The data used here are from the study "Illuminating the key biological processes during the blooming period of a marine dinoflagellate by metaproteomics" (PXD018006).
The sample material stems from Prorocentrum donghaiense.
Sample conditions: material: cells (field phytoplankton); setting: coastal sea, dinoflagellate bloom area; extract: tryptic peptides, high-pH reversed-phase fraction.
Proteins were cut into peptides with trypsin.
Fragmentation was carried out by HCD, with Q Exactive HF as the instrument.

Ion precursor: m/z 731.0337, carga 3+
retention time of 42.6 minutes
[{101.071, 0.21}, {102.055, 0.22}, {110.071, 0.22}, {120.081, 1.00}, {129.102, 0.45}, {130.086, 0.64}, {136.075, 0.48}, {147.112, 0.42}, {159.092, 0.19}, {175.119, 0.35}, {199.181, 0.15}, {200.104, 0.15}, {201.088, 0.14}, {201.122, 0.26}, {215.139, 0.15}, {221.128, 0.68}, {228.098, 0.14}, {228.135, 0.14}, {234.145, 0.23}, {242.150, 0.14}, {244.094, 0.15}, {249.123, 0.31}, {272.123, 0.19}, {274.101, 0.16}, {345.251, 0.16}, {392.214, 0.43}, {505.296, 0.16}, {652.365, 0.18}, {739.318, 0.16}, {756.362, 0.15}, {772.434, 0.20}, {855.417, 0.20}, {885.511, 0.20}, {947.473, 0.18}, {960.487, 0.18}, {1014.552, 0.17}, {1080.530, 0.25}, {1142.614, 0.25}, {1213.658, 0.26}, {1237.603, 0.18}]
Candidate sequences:
  LGEDNINVVE[Methyl]GNE[Methyl]QFISASK | long shot
Peak annotations: 147.11 y1, 234.15 y2, 392.21 y4, 505.30 y5, 652.37 y6, 1237.60 y11, 855.42 b8, 129.10 y1-H2O, 130.09 y1-NH3, 739.32 b7-NH3, 101.07 Imm-Q, 102.06 Imm-E, 120.08 Imm-F